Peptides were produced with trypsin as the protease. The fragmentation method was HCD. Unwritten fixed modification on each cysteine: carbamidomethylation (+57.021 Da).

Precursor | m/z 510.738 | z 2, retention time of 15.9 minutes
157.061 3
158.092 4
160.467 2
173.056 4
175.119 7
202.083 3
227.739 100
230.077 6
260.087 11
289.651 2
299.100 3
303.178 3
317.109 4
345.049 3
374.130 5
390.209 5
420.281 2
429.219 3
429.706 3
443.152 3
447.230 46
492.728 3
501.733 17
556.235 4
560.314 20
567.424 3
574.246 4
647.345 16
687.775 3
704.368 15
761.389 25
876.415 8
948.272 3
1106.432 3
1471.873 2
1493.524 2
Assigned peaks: y5 447.230 | y9 761.389 | y6 560.314 | p-H2O++ 501.733 | y7 647.345 | y8 704.368 | b3 260.087 | y10 876.415 | y1 175.119 | int GDG 230.077 | y4 390.209 | b5 374.130 | int GD 173.056 | b7 574.246 | y1-NH3 158.092 | b4 317.109 | b7-H2O 556.235 | y10-H2O++ 429.706 | y3 303.178 | b6-H2O 443.152 | y5-H2O 429.219 | b4-H2O 299.100 | int GGS 202.083
Best hit: SGDGGSLGSGAR, 0.99
Monoisotopic mass: 1019.4632 Da | Neutral mass: 1019.461 Da | Stretches of unproven order: S1-G2, G10-A11